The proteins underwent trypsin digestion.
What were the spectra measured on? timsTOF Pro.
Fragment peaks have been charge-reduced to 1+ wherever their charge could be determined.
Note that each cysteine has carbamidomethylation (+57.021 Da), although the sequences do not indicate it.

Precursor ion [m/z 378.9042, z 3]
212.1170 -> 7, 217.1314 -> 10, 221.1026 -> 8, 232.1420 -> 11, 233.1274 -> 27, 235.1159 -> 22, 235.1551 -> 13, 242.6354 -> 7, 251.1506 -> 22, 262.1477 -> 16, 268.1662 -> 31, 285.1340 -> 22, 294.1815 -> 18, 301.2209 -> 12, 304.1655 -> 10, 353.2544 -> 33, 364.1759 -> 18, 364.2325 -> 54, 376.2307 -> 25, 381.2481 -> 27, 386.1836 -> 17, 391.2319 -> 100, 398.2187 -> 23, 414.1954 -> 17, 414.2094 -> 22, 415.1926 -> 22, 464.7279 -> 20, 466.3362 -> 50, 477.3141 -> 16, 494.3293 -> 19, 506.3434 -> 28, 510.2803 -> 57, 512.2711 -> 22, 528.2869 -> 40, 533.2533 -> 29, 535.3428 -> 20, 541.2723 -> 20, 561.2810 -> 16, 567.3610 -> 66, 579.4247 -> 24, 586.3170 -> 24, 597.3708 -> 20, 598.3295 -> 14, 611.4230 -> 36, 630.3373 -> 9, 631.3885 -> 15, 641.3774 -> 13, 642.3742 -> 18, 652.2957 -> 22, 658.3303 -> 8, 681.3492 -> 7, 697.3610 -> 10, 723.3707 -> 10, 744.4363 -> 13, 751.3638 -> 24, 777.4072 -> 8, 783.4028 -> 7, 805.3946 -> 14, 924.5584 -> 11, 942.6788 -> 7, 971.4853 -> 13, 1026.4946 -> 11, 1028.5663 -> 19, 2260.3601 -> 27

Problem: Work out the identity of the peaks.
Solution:
y2 294.1815
y3 391.2319
y4 528.2869
y5 641.3774
y8 924.5584
b3 268.1662
b4 381.2481
b5 494.3293
y4-H2O 510.2803
a4 353.2544
a5 466.3362

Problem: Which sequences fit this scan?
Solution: PLGLLLHPFK
Confidence in the match: 99%